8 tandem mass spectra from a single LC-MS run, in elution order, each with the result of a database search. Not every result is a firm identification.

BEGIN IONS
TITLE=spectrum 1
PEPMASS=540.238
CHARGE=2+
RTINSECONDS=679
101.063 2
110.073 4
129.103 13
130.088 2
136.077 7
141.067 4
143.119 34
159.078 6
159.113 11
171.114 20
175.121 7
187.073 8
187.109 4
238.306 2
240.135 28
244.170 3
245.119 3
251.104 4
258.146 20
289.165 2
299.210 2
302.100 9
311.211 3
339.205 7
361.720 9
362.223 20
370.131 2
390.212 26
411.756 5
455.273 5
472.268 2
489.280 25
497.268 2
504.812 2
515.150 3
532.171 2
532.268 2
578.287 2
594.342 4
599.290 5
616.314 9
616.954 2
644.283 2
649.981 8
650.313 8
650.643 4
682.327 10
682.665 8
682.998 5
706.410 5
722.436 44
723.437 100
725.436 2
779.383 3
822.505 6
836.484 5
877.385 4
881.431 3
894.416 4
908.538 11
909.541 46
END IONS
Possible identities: no confident match
Observed mass: 1078.461 Da

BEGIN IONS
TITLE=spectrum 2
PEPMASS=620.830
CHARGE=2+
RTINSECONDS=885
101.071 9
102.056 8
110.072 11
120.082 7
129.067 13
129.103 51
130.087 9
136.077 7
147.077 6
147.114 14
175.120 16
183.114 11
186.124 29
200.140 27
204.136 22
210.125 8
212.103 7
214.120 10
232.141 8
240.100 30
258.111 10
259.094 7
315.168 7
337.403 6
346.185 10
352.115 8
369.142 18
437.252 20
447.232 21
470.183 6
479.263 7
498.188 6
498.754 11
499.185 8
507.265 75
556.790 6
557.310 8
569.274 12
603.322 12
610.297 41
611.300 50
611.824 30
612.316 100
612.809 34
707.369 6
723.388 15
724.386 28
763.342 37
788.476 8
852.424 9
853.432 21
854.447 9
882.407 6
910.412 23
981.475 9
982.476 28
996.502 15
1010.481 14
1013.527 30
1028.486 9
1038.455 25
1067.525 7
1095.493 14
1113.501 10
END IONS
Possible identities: unidentified
Observed mass: 1239.645 Da

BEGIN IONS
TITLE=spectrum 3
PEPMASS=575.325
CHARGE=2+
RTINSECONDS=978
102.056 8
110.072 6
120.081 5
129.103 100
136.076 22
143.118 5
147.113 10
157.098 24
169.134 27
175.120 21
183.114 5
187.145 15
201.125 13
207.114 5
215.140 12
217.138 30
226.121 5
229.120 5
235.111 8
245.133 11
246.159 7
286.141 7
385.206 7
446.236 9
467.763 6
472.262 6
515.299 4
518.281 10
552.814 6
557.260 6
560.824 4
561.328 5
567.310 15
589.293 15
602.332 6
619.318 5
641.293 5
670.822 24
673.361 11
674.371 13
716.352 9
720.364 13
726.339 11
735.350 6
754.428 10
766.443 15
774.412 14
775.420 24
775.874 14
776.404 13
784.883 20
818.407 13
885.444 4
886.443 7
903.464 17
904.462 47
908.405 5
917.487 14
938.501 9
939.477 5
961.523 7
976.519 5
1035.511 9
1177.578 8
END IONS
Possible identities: not identified
Observed mass: 1148.635 Da

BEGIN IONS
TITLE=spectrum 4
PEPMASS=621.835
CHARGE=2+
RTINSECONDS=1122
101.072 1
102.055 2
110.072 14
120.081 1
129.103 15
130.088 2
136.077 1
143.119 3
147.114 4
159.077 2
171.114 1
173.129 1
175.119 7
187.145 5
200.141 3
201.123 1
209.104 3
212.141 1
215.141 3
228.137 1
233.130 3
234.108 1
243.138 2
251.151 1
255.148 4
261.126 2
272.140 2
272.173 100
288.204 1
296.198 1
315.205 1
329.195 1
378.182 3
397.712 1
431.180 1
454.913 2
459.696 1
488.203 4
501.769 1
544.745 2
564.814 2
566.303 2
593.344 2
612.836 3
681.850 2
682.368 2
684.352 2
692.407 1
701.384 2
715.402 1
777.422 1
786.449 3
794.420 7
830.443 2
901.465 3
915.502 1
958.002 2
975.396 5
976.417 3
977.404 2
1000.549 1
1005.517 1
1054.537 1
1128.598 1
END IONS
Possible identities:
* ELVAEGVETPAK - tentative, 60%
Observed mass: 1241.655 Da
Peak annotations: 147.11 y1; 315.21 y3; 701.38 y7; 830.44 y8; 901.47 y9; 1000.55 y10; 243.14 b2; 129.10 y1-H2O; 130.09 y1-NH3; 200.14 y2-H2O; 201.12 y2-NH3; 684.35 y7-NH3; 102.06 a1; 215.14 a2; 612.84 precursor-H2O++

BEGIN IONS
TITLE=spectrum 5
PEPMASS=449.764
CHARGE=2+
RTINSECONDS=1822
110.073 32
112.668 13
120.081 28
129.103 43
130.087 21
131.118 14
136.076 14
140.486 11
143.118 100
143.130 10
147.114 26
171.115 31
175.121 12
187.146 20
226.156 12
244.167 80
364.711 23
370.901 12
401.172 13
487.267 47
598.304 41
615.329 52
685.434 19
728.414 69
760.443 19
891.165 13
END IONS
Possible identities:
* GLLQGWPK - good, 95%
Formula: C43H67N11O10; Observed mass: 897.513 Da
Peak annotations: 147.11 y1; 244.17 y2; 487.27 y4; 615.33 y5; 728.41 y6; 364.71 y6++; 171.12 b2; 129.10 y1-H2O; 130.09 y1-NH3; 226.16 y2-H2O; 598.30 y5-NH3; 143.12 a2

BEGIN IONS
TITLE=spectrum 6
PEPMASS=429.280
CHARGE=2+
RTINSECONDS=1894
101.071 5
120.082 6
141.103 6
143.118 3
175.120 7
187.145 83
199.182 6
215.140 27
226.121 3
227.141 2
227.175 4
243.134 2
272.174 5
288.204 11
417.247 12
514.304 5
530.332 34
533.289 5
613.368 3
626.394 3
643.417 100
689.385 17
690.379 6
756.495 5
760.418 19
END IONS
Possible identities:
* TLLLELR - firm, 98%
Formula: C39H72N10O11; Observed mass: 856.545 Da
Peak annotations: 175.12 y1; 288.20 y2; 417.25 y3; 530.33 y4; 643.42 y5; 756.50 y6; 215.14 b2; 626.39 y5-NH3; 187.15 a2; 199.18 LL-CO internal; 227.18 LL internal; 243.13 LE internal

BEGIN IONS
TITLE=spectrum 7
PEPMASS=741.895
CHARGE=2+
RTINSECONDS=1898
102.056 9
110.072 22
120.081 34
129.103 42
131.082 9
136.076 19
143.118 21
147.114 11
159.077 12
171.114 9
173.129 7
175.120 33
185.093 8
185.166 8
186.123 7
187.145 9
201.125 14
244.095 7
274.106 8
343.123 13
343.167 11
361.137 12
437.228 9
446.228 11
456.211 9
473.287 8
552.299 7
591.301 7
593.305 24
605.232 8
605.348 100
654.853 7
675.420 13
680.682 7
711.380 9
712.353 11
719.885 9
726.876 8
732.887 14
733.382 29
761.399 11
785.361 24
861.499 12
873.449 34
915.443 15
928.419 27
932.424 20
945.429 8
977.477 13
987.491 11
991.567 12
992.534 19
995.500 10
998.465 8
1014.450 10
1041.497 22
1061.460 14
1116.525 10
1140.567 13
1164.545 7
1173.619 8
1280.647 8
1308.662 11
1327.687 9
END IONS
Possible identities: no reliable match
Observed mass: 1481.775 Da

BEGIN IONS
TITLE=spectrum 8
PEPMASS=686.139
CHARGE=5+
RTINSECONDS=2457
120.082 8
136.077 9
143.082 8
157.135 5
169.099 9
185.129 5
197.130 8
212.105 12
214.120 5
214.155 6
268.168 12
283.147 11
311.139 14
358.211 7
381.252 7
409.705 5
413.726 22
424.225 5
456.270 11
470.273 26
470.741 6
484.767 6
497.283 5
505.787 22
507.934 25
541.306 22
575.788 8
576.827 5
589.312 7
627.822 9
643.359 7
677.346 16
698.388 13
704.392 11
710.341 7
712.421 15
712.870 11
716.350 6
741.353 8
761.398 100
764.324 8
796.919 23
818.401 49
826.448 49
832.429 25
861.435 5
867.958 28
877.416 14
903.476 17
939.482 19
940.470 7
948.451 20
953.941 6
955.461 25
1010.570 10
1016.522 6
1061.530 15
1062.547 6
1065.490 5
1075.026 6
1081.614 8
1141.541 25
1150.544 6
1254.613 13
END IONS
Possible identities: unassigned
Observed mass: 3425.659 Da
A peptide near this m/z would explain some peaks: IRELADQLAAAAPAVIWHPGWMTAR (4+), giving 698.39 b6; 818.40 y7; 955.46 y8; 1010.57 b9; 1141.54 y9; 1254.61 y10

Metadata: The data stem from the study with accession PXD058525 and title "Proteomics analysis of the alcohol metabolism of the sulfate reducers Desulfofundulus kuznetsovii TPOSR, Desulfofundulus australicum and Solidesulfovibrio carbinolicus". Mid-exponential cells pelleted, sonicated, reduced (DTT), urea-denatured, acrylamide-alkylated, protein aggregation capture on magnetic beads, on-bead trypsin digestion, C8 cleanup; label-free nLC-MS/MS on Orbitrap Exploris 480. The digesting enzyme was trypsin. Run on Orbitrap Exploris 480, fragmented with HCD.